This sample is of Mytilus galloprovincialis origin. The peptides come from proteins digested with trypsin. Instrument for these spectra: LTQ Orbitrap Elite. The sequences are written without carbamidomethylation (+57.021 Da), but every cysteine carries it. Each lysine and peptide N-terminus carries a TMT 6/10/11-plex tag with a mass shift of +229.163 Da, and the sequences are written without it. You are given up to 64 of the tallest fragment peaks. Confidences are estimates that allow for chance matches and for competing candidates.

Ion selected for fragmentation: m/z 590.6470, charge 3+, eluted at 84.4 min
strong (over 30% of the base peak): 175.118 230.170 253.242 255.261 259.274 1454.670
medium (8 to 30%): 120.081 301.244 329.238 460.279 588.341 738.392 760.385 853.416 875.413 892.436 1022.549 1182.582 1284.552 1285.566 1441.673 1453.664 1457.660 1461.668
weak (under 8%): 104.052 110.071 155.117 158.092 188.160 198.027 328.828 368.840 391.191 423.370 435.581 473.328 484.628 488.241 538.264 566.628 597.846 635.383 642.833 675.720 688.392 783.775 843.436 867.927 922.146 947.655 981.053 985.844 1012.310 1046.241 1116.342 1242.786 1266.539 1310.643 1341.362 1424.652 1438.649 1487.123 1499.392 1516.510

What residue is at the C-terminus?
That is arginine (R).

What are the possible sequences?
VMQGDDKFSER
Chance of being right: 99%

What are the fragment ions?
104.052 (Imm-M), 120.081 (Imm-F), 158.092 (y1-NH3), 175.118 (y1), 230.170 (tag ion), 301.244 (a1), 329.238 (b1), 391.191 (y3), 460.279 (b2), 538.264 (y4), 588.341 (b3), 760.385 (b5), 875.413 (b6), 1182.582 (y8), 1310.643 (y9), 1424.652 (y10-NH3), 1441.673 (y10)

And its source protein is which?
Uncharacterized protein (MGAL_10B067292, A0A8B6BK61), residues 114 to 124.

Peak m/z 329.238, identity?
The peak at m/z 329.238 comes from b1, that is, the first residue (V), charge 1+.

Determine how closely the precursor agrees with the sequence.
The deviation from the calculated m/z of 590.6467 is +0.5 ppm.

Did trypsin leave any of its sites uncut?
Missed after K7; count 1.